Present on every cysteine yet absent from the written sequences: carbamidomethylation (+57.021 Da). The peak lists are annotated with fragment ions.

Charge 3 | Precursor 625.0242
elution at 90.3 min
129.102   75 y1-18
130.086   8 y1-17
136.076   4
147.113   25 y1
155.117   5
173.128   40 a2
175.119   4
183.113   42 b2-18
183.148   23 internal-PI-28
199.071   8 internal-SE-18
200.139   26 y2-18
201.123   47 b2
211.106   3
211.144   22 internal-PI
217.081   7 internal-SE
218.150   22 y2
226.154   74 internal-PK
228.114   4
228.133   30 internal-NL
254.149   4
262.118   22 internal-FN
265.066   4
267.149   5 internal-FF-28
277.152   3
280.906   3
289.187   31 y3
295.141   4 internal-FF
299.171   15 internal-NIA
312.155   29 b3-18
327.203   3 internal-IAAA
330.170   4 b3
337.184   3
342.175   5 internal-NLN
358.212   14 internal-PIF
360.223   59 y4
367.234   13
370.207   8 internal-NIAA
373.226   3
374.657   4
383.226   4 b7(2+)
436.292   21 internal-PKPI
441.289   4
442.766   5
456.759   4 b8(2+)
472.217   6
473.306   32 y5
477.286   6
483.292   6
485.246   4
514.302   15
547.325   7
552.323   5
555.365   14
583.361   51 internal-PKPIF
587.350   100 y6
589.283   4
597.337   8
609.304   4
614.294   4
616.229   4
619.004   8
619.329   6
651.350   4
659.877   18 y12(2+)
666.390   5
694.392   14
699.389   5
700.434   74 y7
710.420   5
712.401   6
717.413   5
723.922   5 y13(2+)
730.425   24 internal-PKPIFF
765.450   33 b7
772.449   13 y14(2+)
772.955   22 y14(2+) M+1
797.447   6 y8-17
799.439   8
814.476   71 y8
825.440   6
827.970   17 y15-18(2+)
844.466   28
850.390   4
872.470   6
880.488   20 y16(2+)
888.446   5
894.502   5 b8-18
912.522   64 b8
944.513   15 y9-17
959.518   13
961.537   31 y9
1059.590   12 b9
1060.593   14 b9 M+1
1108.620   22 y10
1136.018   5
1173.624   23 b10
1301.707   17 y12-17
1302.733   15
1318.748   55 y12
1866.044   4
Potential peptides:
1) LSEPKPIFFNLNIAAAK: 0.99
Chemical formula: C89H141N21O23
Protein match: Protein SON (SON, P18583)
Residues: 2145-2161
Protein's organism: Homo sapiens
Neutral mass: 1872.051 Da
Stretches of unproven order: P6-I7

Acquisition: Sample: Homo sapiens. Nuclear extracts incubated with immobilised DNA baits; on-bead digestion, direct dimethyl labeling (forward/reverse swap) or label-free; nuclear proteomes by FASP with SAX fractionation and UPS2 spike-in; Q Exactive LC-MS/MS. Sample conditions: method: label-free. The proteins were cleaved with trypsin. Spectra were acquired by HCD fragmentation.